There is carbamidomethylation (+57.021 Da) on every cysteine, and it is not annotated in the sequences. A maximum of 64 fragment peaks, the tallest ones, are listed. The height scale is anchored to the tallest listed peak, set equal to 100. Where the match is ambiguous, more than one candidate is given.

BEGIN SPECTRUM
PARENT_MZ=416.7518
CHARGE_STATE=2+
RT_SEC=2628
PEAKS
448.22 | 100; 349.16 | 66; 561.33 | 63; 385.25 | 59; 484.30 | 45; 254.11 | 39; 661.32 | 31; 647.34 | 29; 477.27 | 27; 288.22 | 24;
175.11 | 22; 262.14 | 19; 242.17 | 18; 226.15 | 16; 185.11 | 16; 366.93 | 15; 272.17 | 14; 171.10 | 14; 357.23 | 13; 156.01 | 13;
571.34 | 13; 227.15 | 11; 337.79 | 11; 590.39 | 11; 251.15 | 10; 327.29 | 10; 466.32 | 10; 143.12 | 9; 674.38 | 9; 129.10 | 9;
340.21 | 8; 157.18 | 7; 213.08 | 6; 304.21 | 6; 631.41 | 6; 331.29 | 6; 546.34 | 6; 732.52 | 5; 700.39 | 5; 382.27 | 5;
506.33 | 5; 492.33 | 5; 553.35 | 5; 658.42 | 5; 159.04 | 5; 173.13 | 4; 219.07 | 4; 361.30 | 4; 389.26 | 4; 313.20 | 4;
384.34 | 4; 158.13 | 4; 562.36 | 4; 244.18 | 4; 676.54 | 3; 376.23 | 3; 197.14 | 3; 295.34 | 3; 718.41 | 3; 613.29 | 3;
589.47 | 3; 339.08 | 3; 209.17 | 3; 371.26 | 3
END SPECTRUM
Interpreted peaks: 175.11 (y1), 262.14 (y2), 349.16 (y3), 448.22 (y4), 561.33 (y5), 674.38 (y6), 337.79 (y6++), 159.04 (b2), 272.17 (b3), 385.25 (b4), 484.30 (b5), 571.34 (b6), 658.42 (b7), 254.11 (b3-H2O), 466.32 (b5-H2O), 553.35 (b6-H2O), 357.23 (a4), 562.36 (y5 isotope)
Candidate: GTILVSSR
Match confidence: 0.99
Modified residues: none
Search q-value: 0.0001
Neutral mass: 831.489 Da
Order not shown by the fragments: G1-T2

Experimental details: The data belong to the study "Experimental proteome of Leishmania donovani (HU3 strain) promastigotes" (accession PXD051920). Derived from Leishmania donovani. Mid-log promastigotes lysed in SDS/urea buffer; S-Trap trypsin digestion or short-run SDS-PAGE in-gel digestion with trypsin or chymotrypsin; C18 desalting; nanoLC (180 min gradient, C18) on LTQ-Orbitrap Velos Pro, top-20 DDA with dynamic exclusion. The sample: strain: HU3; material: promastigote cells; time: mid-logarithmic growth phase; medium: RPMI with 10% fetal bovine serum and hemin. Digestion enzyme: trypsin. Note that the instrument was LTQ Orbitrap Velos. Low-resolution MS/MS; allow 0.5 m/z on fragment masses.